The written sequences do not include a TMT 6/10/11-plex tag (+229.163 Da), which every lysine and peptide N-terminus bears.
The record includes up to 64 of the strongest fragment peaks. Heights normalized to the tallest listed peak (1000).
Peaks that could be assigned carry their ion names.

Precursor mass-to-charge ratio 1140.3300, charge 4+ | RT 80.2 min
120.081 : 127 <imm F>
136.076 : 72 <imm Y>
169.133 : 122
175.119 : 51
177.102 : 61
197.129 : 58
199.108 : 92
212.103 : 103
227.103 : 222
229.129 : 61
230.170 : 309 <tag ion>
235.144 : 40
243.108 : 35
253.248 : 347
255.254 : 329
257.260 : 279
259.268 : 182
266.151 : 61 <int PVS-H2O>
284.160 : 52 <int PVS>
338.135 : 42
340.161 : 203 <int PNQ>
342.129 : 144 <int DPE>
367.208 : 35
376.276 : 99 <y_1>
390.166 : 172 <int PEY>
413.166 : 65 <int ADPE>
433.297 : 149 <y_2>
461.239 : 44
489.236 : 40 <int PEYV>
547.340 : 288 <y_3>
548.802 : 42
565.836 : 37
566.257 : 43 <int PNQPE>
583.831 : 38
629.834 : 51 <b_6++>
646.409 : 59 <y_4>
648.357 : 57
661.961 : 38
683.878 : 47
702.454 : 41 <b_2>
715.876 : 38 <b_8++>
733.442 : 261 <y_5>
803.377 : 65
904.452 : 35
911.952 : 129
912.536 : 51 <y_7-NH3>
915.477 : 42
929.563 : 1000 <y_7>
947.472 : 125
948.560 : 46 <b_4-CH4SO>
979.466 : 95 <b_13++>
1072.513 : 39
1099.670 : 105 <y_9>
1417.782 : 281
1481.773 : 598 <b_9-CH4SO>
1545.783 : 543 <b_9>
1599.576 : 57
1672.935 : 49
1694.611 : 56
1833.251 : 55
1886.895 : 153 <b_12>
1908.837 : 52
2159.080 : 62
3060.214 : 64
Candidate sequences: {"KDM[Oxidation]YM[Oxidation]VTADPEDAPNQPEYVEVGFELGIPVSVNGK": 0.90}
Modified residues: oxidation on M3 and oxidation on M5 | Formula: C194[13C]12H320N43[15N]3O65S2 | Precursor error: +0.1 ppm | Matched intensity: 58% | Bonds covered: 13 of 34 | Protein: argininosuccinate synthase (KIW84_054050, A0A9D4WWL8) | Residues: 280-314 | Taxon: Pisum sativum | Measured neutral mass: 4557.291 Da | Order taken from the database: K1-D2, M3-V6, T7-A8, P10-D12, P14-L26, G27-I28, P29-V30

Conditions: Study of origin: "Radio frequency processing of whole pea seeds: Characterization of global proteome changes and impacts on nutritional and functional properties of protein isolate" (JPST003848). Organism: Lathyrus oleraceus subsp. oleraceus. Sample conditions: material: seed protein isolate. The enzyme used for digestion was trypsin. The peptides were measured on Q Exactive.